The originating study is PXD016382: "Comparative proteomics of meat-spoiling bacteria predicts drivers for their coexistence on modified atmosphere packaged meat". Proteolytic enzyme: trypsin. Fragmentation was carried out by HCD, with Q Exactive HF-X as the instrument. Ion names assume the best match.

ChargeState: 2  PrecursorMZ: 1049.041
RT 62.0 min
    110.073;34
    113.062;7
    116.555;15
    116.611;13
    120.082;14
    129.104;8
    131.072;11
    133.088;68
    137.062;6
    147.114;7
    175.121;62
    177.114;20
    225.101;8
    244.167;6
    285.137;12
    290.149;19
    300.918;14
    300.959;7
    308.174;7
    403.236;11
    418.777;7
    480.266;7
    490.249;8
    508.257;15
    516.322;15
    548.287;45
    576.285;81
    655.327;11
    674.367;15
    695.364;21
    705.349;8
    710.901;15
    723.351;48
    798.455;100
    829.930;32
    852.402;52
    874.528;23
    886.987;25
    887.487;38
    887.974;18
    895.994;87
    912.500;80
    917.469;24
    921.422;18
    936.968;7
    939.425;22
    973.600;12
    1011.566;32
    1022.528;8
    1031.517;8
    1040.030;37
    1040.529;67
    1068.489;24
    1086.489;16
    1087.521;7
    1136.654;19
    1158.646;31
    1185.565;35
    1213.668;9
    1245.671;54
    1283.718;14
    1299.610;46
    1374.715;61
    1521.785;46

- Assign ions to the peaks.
  immonium H at 110.073 | immonium F at 120.082 | y1 at 175.121 | HF internal at 285.137 | y2 at 290.149 | y3 at 403.236 | y4 at 516.322 | a5 at 548.287 | b5 at 576.285 | b6-H2O at 705.349 | b6 at 723.351 | y7 at 798.455 | y14 2+ at 829.930 | b7 at 852.402 | y8 at 912.500 | b8-H2O at 921.422 | y16 2+ at 936.968 | b8 at 939.425 | y9 at 1011.566 | p-H2O 2+ at 1040.030 | p-NH3 2+ at 1040.529 | b9-H2O at 1068.489 | b9 at 1086.489 | y10 at 1158.646 | b10 at 1185.565 | y11 at 1245.671 | b11 at 1299.610 | y12 at 1374.715 | y13 at 1521.785

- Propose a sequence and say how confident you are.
    (pyro)-QIVDHFESFVNPGQLIDR	0.99

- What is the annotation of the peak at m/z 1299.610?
  For m/z 1299.610, the assignment is b11: the first 11 residues (QIVDHFESFVN), charge 1+.